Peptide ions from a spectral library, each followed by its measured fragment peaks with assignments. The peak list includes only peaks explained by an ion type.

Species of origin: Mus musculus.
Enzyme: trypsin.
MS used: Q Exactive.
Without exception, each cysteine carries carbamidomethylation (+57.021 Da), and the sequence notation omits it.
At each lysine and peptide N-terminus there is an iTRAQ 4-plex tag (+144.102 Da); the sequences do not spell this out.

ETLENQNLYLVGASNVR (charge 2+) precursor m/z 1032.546
(112.087 5) = immonium R-NH3;
(136.076 15) = immonium Y;
(145.108 27) = tag ion;
(158.092 14) = y1-NH3+;
(175.119 67) = y1+;
(187.144 8) = internal TL-CO;
(202.082 10) = internal SN;
(214.118 5) = internal NV;
(215.138 6) = internal TL;
(228.134 8) = internal NL;
(243.109 17) = internal NQ;
(246.157 51) = a1+;
(249.159 9) = internal LY-CO;
(257.161 13) = y2-NH3+;
(274.151 94) = b1+;
(274.187 14) = y2+;
(277.154 12) = internal LY;
(301.150 5) = internal SNV;
(330.141 8) = internal GASN;
(347.205 19) = a2+;
(356.191 7) = internal QNL;
(357.153 8) = internal NQN;
(357.190 27) = b2-H2O+;
(371.203 19) = y3-NH3+;
(375.199 100) = b2+;
(388.230 12) = y3+;
(391.198 12) = internal NLY;
(458.234 5) = y4-NH3+;
(460.289 48) = a3+;
(470.235 8) = internal NQNL;
(470.273 16) = b3-H2O+;
(475.262 20) = y4+;
(488.283 61) = b3+;
(504.280 5) = internal NLYL;
(546.299 10) = y5+;
(589.331 15) = a4+;
(599.315 6) = b4-H2O+;
(603.320 72) = y6+;
(617.326 71) = b4+;
(685.364 9) = y7-NH3+;
(702.389 43) = y7+;
(713.362 7) = b5-H2O+;
(714.343 5) = b5-NH3+;
(731.369 42) = b5+;
(798.446 5) = y8-NH3+;
(815.474 41) = y8+;
(831.428 6) = a6+;
(841.415 5) = b6-H2O+;
(859.428 27) = b6+;
(945.473 7) = a7+;
(955.456 7) = b7-H2O+;
(956.446 18) = b7-NH3+;
(973.471 33) = b7+;
(978.536 52) = y9+;
(1069.529 10) = b8-NH3+;
(1086.556 15) = b8+;
(1091.620 32) = y10+;
(1188.631 5) = y11-NH3+;
(1189.630 6) = y11-NH3+ 13C;
(1205.666 37) = y11+;
(1249.617 6) = b9+;
(1316.698 12) = y12-NH3+;
(1333.718 18) = y12+;
(1430.738 8) = y13-NH3+;
(1447.764 31) = y13+;
(1559.790 7) = y14-NH3+;
(1576.808 16) = y14+
Reliability: 0.99